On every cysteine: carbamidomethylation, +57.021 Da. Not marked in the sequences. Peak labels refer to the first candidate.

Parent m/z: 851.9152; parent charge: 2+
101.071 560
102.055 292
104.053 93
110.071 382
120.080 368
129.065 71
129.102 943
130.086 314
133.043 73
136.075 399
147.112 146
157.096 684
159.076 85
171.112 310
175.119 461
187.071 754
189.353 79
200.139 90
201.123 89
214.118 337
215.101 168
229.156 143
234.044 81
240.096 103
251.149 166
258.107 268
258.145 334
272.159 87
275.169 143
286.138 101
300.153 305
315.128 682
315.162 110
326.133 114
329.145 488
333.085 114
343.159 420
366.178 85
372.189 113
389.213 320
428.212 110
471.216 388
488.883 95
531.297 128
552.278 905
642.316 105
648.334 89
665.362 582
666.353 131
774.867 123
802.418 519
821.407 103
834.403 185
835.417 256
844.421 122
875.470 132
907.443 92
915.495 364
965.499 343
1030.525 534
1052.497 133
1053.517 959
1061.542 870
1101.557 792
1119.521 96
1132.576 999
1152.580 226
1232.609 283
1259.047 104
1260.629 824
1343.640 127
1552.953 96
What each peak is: 147.112 -> y1 | 275.169 -> y2 | 389.213 -> y3 | 552.278 -> y4 | 665.362 -> y5 | 802.418 -> y6 | 915.495 -> y7 | 1030.525 -> y8 | 1101.557 -> y9 | 1232.609 -> y10 | 157.096 -> b1 | 214.118 -> b2 | 343.159 -> b3 | 471.216 -> b4 | 130.086 -> y1-17 | 258.145 -> y2-17 | 372.189 -> y3-17 | 648.334 -> y5-17 | 1343.640 -> y11-17 | 129.102 -> a1 | 315.162 -> a3 | 159.076 -> int(GE-28) | 187.071 -> int(GE) | 240.096 -> int(EQ-18) | 251.149 -> int(LH) | 258.107 -> int(EQ) | 300.153 -> int(ADL) | 315.128 -> int(GEQ) | 366.178 -> int(DLH) | 101.071 -> imm(Q) | 102.055 -> imm(E) | 104.053 -> imm(M) | 110.071 -> imm(H) | 136.075 -> imm(Y)
Sequence: (+43.01)-LGEQMADLHLYNQK 0.90
Molecular formula: C73H115N21O24S
Precursor mass error: +0.8 ppm
Explained intensity: 58%
Neutral mass: 1701.816 Da

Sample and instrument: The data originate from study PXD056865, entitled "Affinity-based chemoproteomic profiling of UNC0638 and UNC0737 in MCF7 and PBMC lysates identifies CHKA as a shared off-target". The sample under study is from Homo sapiens. Sample details: strain: peripheral blood mononuclear cells; material: whole cell lysate; extract: affinity pull-down on immobilised UNC0965 (biotinylated UNC0638). Proteins were subjected to digestion with trypsin. Instrument: Q Exactive. Charge deconvolution was applied to those fragments whose charge was readable.